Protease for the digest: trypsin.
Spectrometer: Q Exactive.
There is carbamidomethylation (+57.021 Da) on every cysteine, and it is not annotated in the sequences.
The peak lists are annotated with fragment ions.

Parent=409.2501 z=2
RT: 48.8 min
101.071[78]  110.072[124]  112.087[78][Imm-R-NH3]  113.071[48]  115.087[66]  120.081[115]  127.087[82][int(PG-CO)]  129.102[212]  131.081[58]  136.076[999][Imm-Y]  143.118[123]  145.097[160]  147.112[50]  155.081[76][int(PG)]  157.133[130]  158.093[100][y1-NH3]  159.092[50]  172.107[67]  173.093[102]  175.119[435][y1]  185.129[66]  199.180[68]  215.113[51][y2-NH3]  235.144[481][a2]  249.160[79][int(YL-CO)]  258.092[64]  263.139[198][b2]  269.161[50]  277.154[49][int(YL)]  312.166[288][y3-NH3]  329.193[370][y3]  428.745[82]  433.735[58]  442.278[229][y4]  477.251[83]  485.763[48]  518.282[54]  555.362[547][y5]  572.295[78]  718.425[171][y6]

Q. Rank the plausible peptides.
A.
1. VYLLPGR (confident, 99%)

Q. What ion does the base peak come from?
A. Ion Imm-Y is the peak at m/z 136.076: the immonium ion of tyrosine.

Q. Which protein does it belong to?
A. Protein piccolo (Pclo, Q9QYX7), residues 4662 to 4668.